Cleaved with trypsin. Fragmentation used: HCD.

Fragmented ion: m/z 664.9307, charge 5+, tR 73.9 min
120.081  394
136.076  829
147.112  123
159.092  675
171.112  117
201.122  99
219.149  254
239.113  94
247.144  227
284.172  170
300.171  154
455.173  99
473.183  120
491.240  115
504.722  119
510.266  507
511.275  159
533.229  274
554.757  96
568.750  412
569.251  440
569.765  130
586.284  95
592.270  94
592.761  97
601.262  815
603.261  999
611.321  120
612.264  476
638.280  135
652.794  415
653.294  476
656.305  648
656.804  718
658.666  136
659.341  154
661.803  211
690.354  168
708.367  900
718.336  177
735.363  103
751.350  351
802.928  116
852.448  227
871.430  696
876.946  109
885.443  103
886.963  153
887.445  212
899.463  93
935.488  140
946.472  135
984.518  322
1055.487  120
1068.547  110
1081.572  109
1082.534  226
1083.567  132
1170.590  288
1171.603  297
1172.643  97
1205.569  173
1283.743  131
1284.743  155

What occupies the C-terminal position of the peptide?
Lysine (K)

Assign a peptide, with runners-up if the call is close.
  THFHDLPC(cam)GASVILGNNGFIWIYPTPEHK | 0.99

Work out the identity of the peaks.
603.261 b11-H2O(2+), 708.367 y6, 136.076 immonium Y, 871.430 y7, 159.092 immonium W, 510.266 y4, 612.264 b11(2+), 653.294 b12-H2O(2+) 13C, 569.251 b10(2+) 13C, 652.794 b12-H2O(2+), 568.750 b10(2+), 120.081 immonium F, 751.350 b6, 984.518 y8, 1171.603 y9 13C, 1170.590 y9, 533.229 b9(2+), 661.803 b12(2+), 718.336 b13(2+), 284.172 y2, 690.354 y6-H2O, 511.275 y4 13C, 300.171 IW internal, 147.112 y1, 473.183 PC(cam)GAS internal, 611.321 y5, 504.722 b8(2+), 171.112 LG internal, 239.113 b2

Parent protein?
Exosome complex component RRP4 (EXOSC2, Q13868), residues 184 to 212.